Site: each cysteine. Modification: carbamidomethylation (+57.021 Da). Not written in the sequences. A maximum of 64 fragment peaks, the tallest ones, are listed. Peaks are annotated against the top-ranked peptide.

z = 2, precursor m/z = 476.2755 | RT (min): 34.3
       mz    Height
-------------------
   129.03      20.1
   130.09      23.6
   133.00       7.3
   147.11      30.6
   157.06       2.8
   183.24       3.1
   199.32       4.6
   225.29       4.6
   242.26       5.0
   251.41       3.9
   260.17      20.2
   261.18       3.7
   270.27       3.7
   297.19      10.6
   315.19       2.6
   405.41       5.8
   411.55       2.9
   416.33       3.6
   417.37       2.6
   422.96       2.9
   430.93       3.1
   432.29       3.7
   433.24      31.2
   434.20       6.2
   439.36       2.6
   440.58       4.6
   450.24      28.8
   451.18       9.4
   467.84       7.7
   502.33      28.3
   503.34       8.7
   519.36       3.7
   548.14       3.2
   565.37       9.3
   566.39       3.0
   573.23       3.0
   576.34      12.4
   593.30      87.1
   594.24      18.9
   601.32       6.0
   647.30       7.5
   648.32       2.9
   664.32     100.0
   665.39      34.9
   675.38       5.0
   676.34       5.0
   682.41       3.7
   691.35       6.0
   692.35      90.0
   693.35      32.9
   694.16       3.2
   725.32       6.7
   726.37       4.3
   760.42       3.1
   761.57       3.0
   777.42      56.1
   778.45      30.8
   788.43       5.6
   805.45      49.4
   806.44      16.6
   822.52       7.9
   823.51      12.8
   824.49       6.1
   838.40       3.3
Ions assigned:
y1+	147.11
y2+	260.17
y4+	519.36
y5+	682.41
b2+	270.27
b3+	433.24
b4+	593.30
b4++	297.19
b5+	692.35
b6+	805.45
y1-NH3+	130.09
y4-NH3+	502.33
b3-NH3+	416.33
b4-NH3+	576.34
b5-NH3+	675.38
b6-NH3+	788.43
a4+	565.37
a1+ or y1-H2O+	129.03
b3+ isotope	434.20
y4-NH3+ isotope	503.34
b4+ isotope	594.24
b5+ isotope	693.35
b6+ isotope	806.44
Candidate sequences:
1) RIYCVLK [near certain, 99%]
Formula: C43H74N12O10S; Mass error: -0.7 ppm; Share of listed intensity explained: 55%; Cleavages seen: 5 of 6; Protein: Small ribosomal subunit protein uS10c (RPS10, Q9LK61); Protein's organism: Arabidopsis thaliana; Measured neutral mass: 950.536 Da

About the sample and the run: The sample was obtained from Arabidopsis thaliana. Recorded for this sample: treatment: CLE45 peptide; material: roots; dose: 20 nM; time: 3 h treatment; extract: anti-GFP immunoprecipitate, gel lane 15-250 kDa. Proteins were proteolysed with trypsin. The instrument was Orbitrap Fusion. Fragment tolerance: 0.5 m/z.